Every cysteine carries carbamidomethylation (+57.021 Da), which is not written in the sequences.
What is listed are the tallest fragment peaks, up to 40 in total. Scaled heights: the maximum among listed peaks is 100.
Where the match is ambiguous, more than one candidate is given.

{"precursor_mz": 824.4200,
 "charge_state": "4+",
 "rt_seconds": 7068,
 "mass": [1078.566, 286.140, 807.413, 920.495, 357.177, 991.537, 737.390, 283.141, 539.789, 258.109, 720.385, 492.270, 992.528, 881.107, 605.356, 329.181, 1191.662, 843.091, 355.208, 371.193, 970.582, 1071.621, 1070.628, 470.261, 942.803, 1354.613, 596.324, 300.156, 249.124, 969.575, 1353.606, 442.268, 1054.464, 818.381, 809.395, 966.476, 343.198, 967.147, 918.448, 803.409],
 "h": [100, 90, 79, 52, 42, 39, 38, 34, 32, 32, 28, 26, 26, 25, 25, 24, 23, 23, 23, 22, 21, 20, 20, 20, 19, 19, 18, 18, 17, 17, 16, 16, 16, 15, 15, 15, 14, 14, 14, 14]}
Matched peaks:
258.109 int. ADA
283.141 int. PNA
286.140 int. VAD
300.156 int. DAL
329.181 int. LTN
343.198 int. ALSA
355.208 y3
357.177 int. VADA
371.193 int. ADAL
492.270 y4
539.789 y10²⁺
596.324 y11²⁺
605.356 y5
720.385 y6
737.390 y14²⁺
807.413 y7
809.395 y23³⁺
843.091 y24³⁺
920.495 y8
942.803 y27³⁺
966.476 y28³⁺
991.537 y9
1078.566 y10
1191.662 y11
Interpretation: (+42.01)-KKVADALTNAVAHVDDMPNALSALSDLHAHK
Probability correct: 90%
Modifications: acetylation on the N-terminus
From protein: Hemoglobin subunit alpha (HBA1, P69905)
Species: Homo sapiens
Observed mass: 3293.651 Da
Order not fixed by the main ion series: K1-V3, D5-L7, N9-M17, P18-A20, A29-K31

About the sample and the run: The sample was taken from Homo sapiens. Sample conditions: material: cord blood-derived erythroid cells; fraction: SCX fraction 4; method: Q Exactive, label-free. Fragmentation mode: HCD.